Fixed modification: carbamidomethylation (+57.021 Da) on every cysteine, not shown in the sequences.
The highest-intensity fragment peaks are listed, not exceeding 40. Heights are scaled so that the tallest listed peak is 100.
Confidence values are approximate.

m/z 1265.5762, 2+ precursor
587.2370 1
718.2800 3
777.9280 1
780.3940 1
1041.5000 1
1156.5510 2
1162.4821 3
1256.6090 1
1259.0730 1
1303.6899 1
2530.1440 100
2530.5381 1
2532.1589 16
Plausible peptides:
- LGDN(deam)ADMAMIELVDFNELYNGGK (confidence 55%)
Labelled peaks:
587.2370 1 b6
718.2800 3 b7
777.9280 1 ?
780.3940 1 y7
1041.5000 1 y9
1156.5510 2 y10
1162.4821 3 b11
1256.6090 1 ?
1259.0730 1 ?
1303.6899 1 ?
2530.1440 100 ?
2530.5381 1 ?
2532.1589 16 ?

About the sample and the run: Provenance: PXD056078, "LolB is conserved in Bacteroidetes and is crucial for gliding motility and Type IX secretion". The sample material stems from Flavobacterium johnsoniae. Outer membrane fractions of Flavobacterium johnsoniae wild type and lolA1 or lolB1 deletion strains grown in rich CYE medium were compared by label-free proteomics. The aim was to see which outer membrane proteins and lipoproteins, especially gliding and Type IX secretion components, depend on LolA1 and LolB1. Protease: trypsin. Instrument = timsTOF Pro.